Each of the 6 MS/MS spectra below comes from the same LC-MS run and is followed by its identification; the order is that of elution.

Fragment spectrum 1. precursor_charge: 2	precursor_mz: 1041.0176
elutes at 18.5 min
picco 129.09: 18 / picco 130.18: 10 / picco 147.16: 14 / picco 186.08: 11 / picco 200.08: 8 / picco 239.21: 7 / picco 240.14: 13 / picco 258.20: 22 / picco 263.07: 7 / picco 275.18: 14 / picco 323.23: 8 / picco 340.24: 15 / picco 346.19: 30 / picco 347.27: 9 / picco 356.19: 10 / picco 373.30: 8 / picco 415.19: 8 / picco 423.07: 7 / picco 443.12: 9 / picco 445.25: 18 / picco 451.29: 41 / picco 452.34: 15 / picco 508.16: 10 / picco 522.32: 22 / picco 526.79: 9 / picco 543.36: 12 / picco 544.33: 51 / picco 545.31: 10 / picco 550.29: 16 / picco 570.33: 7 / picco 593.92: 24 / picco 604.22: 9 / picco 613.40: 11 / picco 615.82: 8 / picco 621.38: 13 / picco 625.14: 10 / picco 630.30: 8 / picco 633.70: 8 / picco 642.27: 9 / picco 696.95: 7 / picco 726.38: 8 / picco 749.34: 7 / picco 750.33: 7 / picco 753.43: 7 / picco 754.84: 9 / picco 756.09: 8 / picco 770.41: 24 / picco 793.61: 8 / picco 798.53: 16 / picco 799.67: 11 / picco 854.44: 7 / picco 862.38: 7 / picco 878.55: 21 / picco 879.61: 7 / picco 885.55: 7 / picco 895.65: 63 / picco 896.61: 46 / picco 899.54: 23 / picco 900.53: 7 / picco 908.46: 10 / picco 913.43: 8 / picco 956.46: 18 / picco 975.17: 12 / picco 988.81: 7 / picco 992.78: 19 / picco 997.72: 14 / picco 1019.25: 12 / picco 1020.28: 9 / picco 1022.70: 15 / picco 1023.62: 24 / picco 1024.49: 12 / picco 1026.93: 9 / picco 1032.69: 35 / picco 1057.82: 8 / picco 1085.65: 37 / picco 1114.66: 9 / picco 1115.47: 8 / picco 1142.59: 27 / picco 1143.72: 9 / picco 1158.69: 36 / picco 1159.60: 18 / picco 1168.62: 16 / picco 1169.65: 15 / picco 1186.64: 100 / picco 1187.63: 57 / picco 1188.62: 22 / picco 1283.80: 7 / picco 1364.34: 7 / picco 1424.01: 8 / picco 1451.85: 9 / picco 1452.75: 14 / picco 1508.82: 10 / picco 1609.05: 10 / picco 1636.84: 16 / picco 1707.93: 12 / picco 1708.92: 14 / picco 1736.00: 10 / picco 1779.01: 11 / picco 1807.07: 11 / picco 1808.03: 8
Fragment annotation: y1 = 147.16, y2 = 275.18, y3 = 346.19, y4 = 445.25, y6 = 630.30, y8 = 798.53, y9 = 895.65, b5 = 443.12, b6 = 544.33, b8 = 770.41, b9 = 899.54, b10 = 956.46, b11 = 1085.65, b11 2+ = 543.36, b12 = 1186.64, b12 2+ = 593.92, b13 = 1283.80, b15 = 1451.85, b15 2+ = 726.38, b16 = 1508.82, b17 = 1636.84, b18 = 1736.00, b19 = 1807.07, y2-NH3 = 258.20, y9-NH3 = 878.55, b8-NH3 = 753.43, b12-H2O = 1168.62, a2 = 186.08, a5 = 415.19, a1 or y1-H2O = 129.09, a7 or y6-NH3 = 613.40, b6 isotope = 545.31, y9-NH3 isotope = 879.61, y9 isotope = 896.61, b9 isotope = 900.53, b12-H2O isotope = 1169.65, b12 isotope = 1187.63, b19 isotope = 1808.03
ID: RGSAATPEEGETPPAGQVAQK
ID confidence: confident, 99%
Competing matches: none in contention
Formula: C86H141N27O33 | Mass error: +1.0 ppm | Intensity explained: 51% | Backbone bonds with an ion: 14 of 20 | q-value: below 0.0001 | Protein match: FUSE-binding protein 2 / KH-type splicing regulatory protein (FUBP2, A0A125YI48) | Protein's organism: Toxoplasma gondii | Order not shown by the fragments: R1-A5, P7-E8, P14-A15

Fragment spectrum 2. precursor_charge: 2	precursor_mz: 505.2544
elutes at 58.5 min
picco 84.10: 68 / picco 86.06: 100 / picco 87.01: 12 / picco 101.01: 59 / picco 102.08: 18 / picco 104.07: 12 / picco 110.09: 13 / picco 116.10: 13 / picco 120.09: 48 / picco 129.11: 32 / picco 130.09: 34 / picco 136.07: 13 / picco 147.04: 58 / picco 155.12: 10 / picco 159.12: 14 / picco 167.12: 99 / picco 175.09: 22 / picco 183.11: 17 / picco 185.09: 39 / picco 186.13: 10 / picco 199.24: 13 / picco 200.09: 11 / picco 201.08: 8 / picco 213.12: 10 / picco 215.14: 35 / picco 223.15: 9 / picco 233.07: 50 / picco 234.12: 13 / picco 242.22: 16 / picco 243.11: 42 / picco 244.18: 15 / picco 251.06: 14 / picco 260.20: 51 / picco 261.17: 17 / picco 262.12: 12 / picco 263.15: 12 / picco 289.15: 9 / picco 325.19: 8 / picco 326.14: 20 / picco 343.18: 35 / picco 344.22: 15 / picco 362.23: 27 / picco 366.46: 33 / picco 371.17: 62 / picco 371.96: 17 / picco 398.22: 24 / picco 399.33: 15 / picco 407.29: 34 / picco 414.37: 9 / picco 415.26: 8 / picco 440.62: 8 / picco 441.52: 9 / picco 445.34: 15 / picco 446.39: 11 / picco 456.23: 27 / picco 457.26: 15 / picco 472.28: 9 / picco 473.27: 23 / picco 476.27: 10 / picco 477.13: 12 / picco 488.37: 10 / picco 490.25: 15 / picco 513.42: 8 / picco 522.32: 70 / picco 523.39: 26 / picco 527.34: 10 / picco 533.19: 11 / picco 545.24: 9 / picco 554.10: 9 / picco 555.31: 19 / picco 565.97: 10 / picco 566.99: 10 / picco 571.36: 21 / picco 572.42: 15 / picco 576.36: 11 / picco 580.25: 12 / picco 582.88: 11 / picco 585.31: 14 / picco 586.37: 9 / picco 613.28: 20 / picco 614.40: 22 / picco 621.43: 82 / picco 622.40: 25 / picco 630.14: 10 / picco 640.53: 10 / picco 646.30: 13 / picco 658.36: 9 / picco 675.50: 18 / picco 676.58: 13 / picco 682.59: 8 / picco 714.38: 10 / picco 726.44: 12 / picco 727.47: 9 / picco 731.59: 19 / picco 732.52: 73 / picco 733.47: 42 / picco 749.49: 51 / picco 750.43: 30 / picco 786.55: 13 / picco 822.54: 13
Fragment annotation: y1 = 147.04, y2 = 260.20, y3 = 407.29, y4 = 522.32, y5 = 621.43, y6 = 749.49, y1-H2O = 129.11, y2-H2O = 242.22, b2-H2O = 243.11, b3-H2O = 371.17, a2 = 233.07, immonium L/I = 86.06, immonium M = 104.07, immonium F = 120.09, y4 isotope = 523.39, y5 isotope = 622.40
ID: EMQVDFLK
ID confidence: confident, 99%
Competing matches: none in contention
Formula: C45H72N10O14S | Mass error: -0.8 ppm | Intensity explained: 33% | Backbone bonds with an ion: 6 of 7 | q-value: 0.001 | Protein match: Uncharacterized protein (TGME49_239300, S8GG84) | Protein's organism: Toxoplasma gondii | Order not shown by the fragments: E1-M2

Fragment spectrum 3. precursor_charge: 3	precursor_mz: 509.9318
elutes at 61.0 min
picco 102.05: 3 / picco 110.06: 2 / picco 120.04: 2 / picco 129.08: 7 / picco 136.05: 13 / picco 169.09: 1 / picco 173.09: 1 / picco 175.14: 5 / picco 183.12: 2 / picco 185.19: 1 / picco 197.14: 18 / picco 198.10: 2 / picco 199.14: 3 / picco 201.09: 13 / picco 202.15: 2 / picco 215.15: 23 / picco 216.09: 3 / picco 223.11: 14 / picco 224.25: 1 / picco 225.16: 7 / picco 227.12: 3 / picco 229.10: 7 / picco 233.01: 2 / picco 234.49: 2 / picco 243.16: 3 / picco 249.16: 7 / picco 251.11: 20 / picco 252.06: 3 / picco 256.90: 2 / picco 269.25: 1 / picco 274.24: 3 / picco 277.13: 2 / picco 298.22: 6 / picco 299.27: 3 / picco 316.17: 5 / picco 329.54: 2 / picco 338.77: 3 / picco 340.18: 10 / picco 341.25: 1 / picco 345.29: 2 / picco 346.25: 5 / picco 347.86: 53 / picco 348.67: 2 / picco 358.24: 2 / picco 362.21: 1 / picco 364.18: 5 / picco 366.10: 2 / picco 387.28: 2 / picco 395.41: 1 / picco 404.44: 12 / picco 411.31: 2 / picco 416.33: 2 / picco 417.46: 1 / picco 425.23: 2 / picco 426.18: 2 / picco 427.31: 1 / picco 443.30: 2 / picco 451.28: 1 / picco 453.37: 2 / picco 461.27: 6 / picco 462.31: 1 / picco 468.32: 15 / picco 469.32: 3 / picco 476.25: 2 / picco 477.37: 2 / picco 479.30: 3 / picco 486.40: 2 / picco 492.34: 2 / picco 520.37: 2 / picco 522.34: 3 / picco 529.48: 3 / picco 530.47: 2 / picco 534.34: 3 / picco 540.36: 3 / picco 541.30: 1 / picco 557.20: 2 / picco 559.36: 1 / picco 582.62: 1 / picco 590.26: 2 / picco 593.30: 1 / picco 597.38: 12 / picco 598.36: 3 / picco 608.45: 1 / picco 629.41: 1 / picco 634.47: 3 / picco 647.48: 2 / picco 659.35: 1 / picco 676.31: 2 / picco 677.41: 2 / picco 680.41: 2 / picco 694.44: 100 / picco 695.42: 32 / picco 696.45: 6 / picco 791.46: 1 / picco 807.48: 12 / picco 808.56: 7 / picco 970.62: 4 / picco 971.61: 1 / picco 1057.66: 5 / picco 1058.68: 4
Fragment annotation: y1 = 175.14, y2 = 274.24, y3 = 411.31, y4 = 468.32, y5 = 597.38, y6 = 694.44, y6 2+ = 347.86, y7 = 807.48, y7 2+ = 404.44, y8 = 970.62, y9 = 1057.66, y9 2+ = 529.48, b2 = 243.16, b3 = 358.24, y6-H2O 2+ = 338.77, b2-H2O = 225.16, b3-H2O = 340.18, b5-H2O = 540.36, a1 = 102.05, a2 = 215.15, immonium Y = 136.05, y4 isotope = 469.32, b5-H2O isotope = 541.30, y5 isotope = 598.36, y6 isotope = 695.42, y7 isotope = 808.56, y8 isotope = 971.61, y9 isotope = 1058.68
ID: EIDLSYLPEGHVR
ID confidence: confident, 99%
Competing matches: none in contention
Formula: C68H106N18O22 | Mass error: +0.4 ppm | Intensity explained: 60% | Backbone bonds with an ion: 11 of 12 | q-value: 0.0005 | Protein match: Myosin light chain 3, related protein (TGME49_250840, S8EP93) | Protein's organism: Toxoplasma gondii | Order not shown by the fragments: E1-I2

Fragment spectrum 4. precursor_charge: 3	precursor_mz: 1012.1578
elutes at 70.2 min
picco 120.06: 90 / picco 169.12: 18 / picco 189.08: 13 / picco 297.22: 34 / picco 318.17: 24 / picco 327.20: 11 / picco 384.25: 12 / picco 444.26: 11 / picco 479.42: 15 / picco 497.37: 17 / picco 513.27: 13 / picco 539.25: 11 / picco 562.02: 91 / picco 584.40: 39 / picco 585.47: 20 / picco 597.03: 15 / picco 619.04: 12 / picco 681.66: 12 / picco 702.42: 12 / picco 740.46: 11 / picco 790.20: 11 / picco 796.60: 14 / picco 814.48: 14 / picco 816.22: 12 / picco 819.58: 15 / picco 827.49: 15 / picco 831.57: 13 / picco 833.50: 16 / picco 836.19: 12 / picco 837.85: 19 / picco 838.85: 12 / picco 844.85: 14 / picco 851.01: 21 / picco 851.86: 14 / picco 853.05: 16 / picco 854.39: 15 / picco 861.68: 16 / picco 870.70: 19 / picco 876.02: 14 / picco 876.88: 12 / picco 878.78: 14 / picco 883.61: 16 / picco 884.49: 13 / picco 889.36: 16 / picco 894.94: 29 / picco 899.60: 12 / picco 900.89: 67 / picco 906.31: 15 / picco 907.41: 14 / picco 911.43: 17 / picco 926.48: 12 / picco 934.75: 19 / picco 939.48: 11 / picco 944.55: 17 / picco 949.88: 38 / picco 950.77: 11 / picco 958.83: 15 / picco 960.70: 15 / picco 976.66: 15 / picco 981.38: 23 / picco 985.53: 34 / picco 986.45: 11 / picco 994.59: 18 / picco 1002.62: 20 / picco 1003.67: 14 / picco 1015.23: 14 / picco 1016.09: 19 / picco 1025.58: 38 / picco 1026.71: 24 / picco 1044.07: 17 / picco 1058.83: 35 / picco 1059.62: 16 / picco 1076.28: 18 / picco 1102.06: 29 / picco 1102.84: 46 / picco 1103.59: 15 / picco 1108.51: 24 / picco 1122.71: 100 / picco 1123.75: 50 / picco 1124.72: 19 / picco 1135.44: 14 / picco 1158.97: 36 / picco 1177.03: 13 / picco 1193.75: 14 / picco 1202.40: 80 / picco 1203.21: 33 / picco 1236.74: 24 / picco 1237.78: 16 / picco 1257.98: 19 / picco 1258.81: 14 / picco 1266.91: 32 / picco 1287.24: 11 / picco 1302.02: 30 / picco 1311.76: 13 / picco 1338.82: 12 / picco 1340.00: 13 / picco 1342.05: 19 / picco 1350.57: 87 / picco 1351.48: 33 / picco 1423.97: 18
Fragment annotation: y5 = 584.40, y6 = 740.46, y7 = 827.49, y9 = 1025.58, y10 = 1122.71, y11 = 1236.74, y11 2+ = 619.04, y17 2+ = 934.75, y19 2+ = 1058.83, y20 2+ = 1102.06, y21 2+ = 1158.97, y22 2+ = 1202.40, y24 2+ = 1302.02, y25 2+ = 1350.57, y25 3+ = 900.89, y26 2+ = 1423.97, y26 3+ = 949.88, b2 = 189.08, b3-H2O = 318.17, b7-NH3 = 702.42, b8-H2O = 814.48, immonium F = 120.06, y5 isotope = 585.47, y9 isotope = 1026.71, y10 isotope = 1123.75, y11 isotope = 1237.78
ID: STFPAQSLSFTEGTNETNPPTSRPPGWK
ID confidence: confident, 99%
Competing matches: none in contention
Formula: C134H200N36O45 | Mass error: +1.6 ppm | Intensity explained: 42% | Backbone bonds with an ion: 14 of 27 | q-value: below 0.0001 | Protein match: Rhoptry protein ROP13 (ROP13, A0A125YIL1) | Protein's organism: Toxoplasma gondii | Order not shown by the fragments: S1-T2, A5-Q6, F10-T11, E12-T17, P20-T21, P24-K28

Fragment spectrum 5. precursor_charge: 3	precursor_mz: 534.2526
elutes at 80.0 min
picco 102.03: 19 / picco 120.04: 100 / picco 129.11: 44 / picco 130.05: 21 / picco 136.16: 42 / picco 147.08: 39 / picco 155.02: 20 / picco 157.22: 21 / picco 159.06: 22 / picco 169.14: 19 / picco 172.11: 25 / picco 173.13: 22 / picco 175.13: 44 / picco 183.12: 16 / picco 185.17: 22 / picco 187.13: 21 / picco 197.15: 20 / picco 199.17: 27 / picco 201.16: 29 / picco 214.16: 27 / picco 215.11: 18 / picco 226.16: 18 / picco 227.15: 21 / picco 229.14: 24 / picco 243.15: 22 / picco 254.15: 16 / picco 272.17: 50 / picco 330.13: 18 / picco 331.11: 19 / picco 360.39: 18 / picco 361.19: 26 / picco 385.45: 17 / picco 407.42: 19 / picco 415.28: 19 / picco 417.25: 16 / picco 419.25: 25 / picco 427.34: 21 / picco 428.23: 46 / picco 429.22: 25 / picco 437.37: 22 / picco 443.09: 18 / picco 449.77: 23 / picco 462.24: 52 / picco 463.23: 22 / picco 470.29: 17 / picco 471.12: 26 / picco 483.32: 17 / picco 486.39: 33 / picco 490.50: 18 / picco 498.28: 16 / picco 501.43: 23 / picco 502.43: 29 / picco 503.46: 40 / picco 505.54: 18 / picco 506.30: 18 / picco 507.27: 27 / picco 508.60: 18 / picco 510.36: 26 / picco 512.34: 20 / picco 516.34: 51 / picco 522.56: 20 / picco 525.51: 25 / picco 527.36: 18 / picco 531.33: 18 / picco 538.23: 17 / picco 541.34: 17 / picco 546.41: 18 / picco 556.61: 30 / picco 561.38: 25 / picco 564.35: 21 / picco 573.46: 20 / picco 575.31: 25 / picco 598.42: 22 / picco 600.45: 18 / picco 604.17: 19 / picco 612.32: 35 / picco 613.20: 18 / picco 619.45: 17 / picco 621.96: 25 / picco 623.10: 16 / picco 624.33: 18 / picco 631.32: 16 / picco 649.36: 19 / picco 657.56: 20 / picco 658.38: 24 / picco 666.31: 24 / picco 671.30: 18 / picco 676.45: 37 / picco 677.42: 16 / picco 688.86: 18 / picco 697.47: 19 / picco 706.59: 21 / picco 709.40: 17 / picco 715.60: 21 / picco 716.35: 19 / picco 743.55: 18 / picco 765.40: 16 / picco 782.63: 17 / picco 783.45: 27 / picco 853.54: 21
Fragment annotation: y1 = 175.13, y3 = 361.19, y4 = 462.24, y5 = 575.31, y6 = 676.45, y12 2+ = 715.60, b2 = 172.11, b6 = 631.32, b12 2+ = 649.36, y6-H2O = 658.38, b2-NH3 = 155.02, b3-NH3 = 254.15, a3 = 243.15, immonium F = 120.04, y6 isotope = 677.42
ID: GNVAEC[Carbamidomethyl]FFTLTGER
ID confidence: confident, 99%
Competing matches: none in contention
Formula: C69H105N19O23S | Mass error: +0.5 ppm | Intensity explained: 19% | Backbone bonds with an ion: 8 of 13 | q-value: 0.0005 | Protein match: Uncharacterized protein (TGME49_240510, S8GFU2) | Protein's organism: Toxoplasma gondii | Order not shown by the fragments: G1-N2, V3-C6

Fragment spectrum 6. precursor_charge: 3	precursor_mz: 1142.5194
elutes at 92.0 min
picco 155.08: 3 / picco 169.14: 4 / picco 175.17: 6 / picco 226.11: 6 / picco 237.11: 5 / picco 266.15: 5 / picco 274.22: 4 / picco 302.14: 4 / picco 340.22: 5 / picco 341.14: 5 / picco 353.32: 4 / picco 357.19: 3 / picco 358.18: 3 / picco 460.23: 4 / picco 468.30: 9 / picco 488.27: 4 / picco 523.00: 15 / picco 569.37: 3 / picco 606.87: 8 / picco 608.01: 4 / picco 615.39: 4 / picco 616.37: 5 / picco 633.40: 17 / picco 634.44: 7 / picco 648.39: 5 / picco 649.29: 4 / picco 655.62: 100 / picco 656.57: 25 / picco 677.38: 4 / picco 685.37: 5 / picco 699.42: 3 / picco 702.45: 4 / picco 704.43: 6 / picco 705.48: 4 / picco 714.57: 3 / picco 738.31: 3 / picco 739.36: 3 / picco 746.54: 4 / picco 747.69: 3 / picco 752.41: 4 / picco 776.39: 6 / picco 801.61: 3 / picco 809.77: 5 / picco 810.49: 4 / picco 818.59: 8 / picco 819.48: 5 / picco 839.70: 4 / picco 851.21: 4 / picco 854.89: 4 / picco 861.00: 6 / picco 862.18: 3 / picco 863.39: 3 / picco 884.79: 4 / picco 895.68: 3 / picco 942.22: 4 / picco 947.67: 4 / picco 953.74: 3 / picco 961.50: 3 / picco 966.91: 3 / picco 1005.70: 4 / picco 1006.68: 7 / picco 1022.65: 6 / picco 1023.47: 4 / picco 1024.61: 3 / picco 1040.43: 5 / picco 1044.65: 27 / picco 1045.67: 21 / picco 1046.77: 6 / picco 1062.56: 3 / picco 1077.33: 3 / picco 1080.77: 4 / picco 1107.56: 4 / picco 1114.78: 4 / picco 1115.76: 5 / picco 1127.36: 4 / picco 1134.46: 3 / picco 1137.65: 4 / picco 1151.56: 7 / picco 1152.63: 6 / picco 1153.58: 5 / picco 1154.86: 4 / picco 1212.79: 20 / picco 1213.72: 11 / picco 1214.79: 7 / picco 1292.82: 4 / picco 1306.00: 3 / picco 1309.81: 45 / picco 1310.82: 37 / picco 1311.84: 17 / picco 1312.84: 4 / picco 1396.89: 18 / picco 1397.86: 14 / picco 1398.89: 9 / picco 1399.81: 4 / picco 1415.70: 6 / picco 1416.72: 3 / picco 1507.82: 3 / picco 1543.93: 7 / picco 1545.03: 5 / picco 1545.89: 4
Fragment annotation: y1 = 175.17, y5 = 633.40, y6 = 704.43, y7 = 818.59, y8 = 947.67, y9 = 1044.65, y9 2+ = 523.00, y10 = 1115.76, y11 = 1212.79, y12 = 1309.81, y12 2+ = 655.62, y13 = 1396.89, y14 = 1543.93, b6 = 752.41, b12 = 1415.70, b19 2+ = 1107.56, y12-NH3 = 1292.82, y5 isotope = 634.44, y7 isotope = 819.48, y9 isotope = 1045.67, y11 isotope = 1213.72, y12 isotope = 1310.82, y13 isotope = 1397.86, b12 isotope = 1416.72, y14 isotope = 1545.03
ID: TYPGFWC[Carbamidomethyl]GASC[Carbamidomethyl]QPQNQFSPPAPENAPFTIR
ID confidence: confident, 99%
Competing matches: none in contention
Formula: C154H217N41O45S2 | Mass error: -0.9 ppm | Intensity explained: 53% | Backbone bonds with an ion: 13 of 29 | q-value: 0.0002 | Protein match: Kinesin motor domain-containing protein (TGME49_267370, S8EYX5) | Protein's organism: Toxoplasma gondii | Order not shown by the fragments: T1-W6, C7-Q12, P13-Q16, P26-I29

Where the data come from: The sample was taken from Toxoplasma gondii. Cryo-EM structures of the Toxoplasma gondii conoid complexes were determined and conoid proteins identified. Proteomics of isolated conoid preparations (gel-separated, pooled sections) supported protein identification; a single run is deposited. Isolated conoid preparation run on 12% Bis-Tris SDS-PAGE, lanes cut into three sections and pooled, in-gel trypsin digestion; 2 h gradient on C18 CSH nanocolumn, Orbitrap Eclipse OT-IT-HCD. The protein sample was treated with trypsin for digestion. The instrument was Orbitrap Eclipse. Fragment tolerance: 0.5 m/z.